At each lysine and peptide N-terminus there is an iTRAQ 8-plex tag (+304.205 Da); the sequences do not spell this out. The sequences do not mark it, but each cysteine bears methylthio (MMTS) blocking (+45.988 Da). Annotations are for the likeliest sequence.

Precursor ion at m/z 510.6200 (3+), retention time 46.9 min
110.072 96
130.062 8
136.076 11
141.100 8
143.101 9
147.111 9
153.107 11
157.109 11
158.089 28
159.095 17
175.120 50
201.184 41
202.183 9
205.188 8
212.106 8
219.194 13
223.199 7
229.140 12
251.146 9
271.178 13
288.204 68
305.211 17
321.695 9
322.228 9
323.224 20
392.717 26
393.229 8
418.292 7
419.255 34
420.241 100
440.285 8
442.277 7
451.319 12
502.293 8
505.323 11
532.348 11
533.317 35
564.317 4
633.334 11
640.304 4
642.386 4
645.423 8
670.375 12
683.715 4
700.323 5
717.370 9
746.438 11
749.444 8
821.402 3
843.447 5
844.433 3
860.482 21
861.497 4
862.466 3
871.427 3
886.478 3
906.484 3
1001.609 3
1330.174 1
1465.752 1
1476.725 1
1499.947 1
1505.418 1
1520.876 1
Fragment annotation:
175.120 → y1
288.204 → y2
502.293 → y4
633.334 → y5
860.482 → y7
420.241 → b1
533.317 → b2
670.375 → b3
392.717 → b4^2
564.317 → b7^2
157.109 → y1-18
158.089 → y1-17
271.178 → y2-17
843.447 → y7-17
505.323 → a2
642.386 → a3
110.072 → H immonium
305.211 → tag ion
Possible peptides:
1) DLHNLMVDLR: 99%
Modifications: only the fixed ones
Chemical formula: C59[13C]7H112N19[15N]O19S
Precursor error: +2.8 ppm
Matched intensity: 58%
From protein: Mitochondrial potassium channel (CCDC51, Q96ER9)
Location: 261-270
Organism: Homo sapiens
Measured neutral mass: 1528.838 Da

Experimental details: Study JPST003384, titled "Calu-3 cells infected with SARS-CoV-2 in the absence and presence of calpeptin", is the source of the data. The origin of the sample is Homo sapiens. Experimental condition: strain: Calu-3; material: cells. The digestion used trypsin. Measured on TripleTOF 5600.